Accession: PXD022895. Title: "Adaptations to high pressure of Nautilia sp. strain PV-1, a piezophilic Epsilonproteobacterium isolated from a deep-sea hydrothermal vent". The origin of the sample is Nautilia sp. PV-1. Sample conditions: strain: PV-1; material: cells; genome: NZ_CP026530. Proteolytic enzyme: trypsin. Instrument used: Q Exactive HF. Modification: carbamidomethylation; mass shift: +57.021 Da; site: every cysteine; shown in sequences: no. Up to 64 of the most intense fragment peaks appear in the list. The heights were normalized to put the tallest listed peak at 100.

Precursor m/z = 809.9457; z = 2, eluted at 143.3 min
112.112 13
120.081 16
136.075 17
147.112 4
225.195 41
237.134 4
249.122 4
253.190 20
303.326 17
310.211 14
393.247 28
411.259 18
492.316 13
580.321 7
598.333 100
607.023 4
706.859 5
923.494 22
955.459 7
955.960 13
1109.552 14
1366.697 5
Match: (+26.02)-ILGTVGEPIDPPAWK (confidence 90%)
Mass error: +0.1 ppm
Matched intensity: 75%
Backbone bonds with an ion: 7 of 14
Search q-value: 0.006
Assignments:
112.112,a(1)
147.112,y(1)
225.195,a(2)
253.190,b(2)
310.211,b(3)
393.247,b(4)-H2O
411.259,b(4)
492.316,b(5)-H2O
598.333,y(5)
923.494,y(8)
1109.552,y(10)
1366.697,y(13)